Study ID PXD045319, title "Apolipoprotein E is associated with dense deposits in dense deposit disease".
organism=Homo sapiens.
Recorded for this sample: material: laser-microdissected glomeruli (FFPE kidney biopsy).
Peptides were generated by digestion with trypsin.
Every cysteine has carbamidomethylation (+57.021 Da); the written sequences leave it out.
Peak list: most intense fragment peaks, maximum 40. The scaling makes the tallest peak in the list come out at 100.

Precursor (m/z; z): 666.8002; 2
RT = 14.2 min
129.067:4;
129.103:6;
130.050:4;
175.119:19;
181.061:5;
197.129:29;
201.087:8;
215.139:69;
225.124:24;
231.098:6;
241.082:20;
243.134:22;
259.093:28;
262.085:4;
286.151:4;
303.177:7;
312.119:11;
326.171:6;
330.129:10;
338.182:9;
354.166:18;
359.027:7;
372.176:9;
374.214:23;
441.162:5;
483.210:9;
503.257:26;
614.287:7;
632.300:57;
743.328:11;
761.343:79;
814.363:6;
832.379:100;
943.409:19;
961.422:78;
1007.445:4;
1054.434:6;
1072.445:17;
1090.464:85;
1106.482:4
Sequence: Q(+0.98)LEEAEEEAQR
Estimated probability: 99%
Modifications: deamidation on Q1 | Molecular formula: C53H85N15O25 | Precursor error: +1.3 ppm | Share of listed intensity explained: 89% | Bonds covered: 9 of 10 | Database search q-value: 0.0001 | From protein: Myosin-9 (MYH9, P35579) | Residues: 1878-1888 | Neutral mass: 1331.586 Da | Order taken from the database: Q1-L2
Assigned peaks:
129.067:4 (?);
129.103:6 (?);
130.050:4 (?);
175.119:19 (y1);
181.061:5 (?);
197.129:29 (?);
201.087:8 (internal-EA);
215.139:69 (a2);
225.124:24 (b2-H2O);
231.098:6 (internal-EE-CO);
241.082:20 (internal-EE-H2O);
243.134:22 (b2);
259.093:28 (internal-EE);
262.085:4 (?);
286.151:4 (y2-NH3);
303.177:7 (y2);
312.119:11 (internal-EEA-H2O);
326.171:6 (?);
330.129:10 (internal-EEA);
338.182:9 (?);
354.166:18 (b3-H2O);
359.027:7 (?);
372.176:9 (b3);
374.214:23 (y3);
441.162:5 (?);
483.210:9 (b4-H2O);
503.257:26 (y4);
614.287:7 (y5-H2O);
632.300:57 (y5);
743.328:11 (y6-H2O);
761.343:79 (y6);
814.363:6 (y7-H2O);
832.379:100 (y7);
943.409:19 (y8-H2O);
961.422:78 (y8);
1007.445:4 (?);
1054.434:6 (?);
1072.445:17 (y9-H2O);
1090.464:85 (y9);
1106.482:4 (?)